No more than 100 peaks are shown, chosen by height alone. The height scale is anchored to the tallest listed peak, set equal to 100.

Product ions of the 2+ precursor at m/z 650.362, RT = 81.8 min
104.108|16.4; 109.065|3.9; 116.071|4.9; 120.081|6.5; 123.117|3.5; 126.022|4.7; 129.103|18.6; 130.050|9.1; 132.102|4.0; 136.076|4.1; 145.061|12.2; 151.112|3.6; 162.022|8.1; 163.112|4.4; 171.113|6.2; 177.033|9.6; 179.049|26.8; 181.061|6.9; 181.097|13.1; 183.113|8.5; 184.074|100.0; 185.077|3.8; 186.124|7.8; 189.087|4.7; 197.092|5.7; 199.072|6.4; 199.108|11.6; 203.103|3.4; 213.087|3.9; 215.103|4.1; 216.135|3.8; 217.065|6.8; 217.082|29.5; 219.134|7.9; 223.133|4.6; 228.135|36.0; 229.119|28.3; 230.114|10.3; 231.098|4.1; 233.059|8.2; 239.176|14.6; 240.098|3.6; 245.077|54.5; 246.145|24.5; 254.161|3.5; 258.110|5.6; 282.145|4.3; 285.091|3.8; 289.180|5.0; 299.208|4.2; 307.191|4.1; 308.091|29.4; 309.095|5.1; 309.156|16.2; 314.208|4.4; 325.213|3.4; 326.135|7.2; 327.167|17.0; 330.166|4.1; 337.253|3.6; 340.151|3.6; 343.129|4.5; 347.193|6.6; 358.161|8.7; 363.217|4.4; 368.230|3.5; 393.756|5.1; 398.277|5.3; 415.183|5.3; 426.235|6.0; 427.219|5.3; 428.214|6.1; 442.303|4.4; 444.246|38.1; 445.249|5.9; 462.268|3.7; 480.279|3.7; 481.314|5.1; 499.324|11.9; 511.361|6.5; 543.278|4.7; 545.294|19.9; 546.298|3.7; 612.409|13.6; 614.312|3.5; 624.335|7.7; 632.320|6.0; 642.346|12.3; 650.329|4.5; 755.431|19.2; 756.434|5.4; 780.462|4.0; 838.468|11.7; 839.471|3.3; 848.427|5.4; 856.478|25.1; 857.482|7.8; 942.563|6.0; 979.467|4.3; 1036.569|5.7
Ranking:
* DELGKVLTPTQV (high)
Formula: C57H98N14O20
Explained intensity: 45%
Cleavages seen: 9 of 11
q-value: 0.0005
Source protein: Phosphatidylethanolamine-binding protein 1 (Pebp1, P70296)
Position in protein: 35-46
Measured neutral mass: 1298.709 Da
Order taken from the database: D1-E2, Q11-V12
Marked peaks: 217.082 is a_2, 228.135 is y_2-H2O, 229.119 is y_2-NH3, 245.077 is b_2, 246.145 is y_2, 299.208 is internal-LGK, 309.156 is internal-PTQ-H2O, 314.208 is internal-VLT, 327.167 is internal-PTQ, 330.166 is a_3, 340.151 is b_3-H2O, 347.193 is y_3, 358.161 is b_3, 398.277 is internal-LGKV, 415.183 is b_4, 426.235 is y_4-H2O, 427.219 is y_4-NH3, 428.214 is internal-TPTQ, 442.303 is internal-KVLT, 444.246 is y_4, 445.249 is y_4 iso1, 543.278 is b_5, 545.294 is y_5, 546.298 is y_5 iso1, 624.335 is b_6-H2O, 642.346 is b_6, 755.431 is b_7, 756.434 is b_7 iso1, 838.468 is b_8-H2O, 839.471 is b_8-H2O iso1, 856.478 is b_8, 857.482 is b_8 iso1, 942.563 is y_9, 1036.569 is b_10-H2O

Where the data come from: Organism: Mus musculus. The sample: material: liver; strain: C57BL/KS; genotype: Lepr db/+; health: lean control; time: age 15 weeks. Enzyme: none (no digestion step). Fragmentation | HCD.